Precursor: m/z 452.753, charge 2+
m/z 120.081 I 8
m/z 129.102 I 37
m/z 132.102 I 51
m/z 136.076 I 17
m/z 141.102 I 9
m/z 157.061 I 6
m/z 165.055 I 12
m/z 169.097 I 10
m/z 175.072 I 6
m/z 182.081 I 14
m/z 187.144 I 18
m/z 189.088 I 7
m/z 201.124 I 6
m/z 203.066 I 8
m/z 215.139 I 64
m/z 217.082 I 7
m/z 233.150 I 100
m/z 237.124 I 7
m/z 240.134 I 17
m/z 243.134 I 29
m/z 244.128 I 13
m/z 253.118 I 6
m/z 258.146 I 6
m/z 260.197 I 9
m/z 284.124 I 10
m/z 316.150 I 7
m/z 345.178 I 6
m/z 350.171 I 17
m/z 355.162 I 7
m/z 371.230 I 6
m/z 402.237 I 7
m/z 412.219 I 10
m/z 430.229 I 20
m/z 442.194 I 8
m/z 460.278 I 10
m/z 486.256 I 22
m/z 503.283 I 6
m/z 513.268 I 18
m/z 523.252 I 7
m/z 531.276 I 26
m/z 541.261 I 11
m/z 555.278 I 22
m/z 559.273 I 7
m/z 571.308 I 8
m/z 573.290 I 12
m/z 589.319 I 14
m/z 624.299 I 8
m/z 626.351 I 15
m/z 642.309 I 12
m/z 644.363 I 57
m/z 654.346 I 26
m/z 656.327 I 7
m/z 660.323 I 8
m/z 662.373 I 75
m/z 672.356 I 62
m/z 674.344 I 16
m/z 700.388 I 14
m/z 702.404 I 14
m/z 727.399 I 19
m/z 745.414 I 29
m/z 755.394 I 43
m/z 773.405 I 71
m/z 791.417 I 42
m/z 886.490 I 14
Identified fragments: 132.102 [y1] | 233.150 [y2] | 662.373 [y6] | 791.417 [y7] | 243.134 [b2] | 371.230 [b3] | 486.256 [b4] | 573.290 [b5] | 672.356 [b6] | 773.405 [b7] | 644.363 [y6-H2O] | 555.278 [b5-H2O] | 654.346 [b6-H2O] | 755.394 [b7-H2O] | 215.139 [a2] | 745.414 [a7] | 175.072 [DS-CO internal] | 201.124 [VT internal] | 203.066 [DS internal] | 240.134 [EK-H2O internal] | 244.128 [KD internal] | 258.146 [EK internal] | 430.229 [KDSV internal]
Peptide candidates:
#1 LEKDSVTL | 99%
Cleavages seen: 7 of 7
Order not fixed by the main ion series: none

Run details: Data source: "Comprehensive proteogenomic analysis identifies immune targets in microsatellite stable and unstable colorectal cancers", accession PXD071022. Biological source: Homo sapiens. Conditions of this sample: material: primary tumor tissue (large intestine); clinical group: colorectal adenocarcinoma; extract: HLA class I peptides (W6/32 immunoprecipitation). No protease step here; the peptides were measured undigested. The measurements were made on Orbitrap Ascend.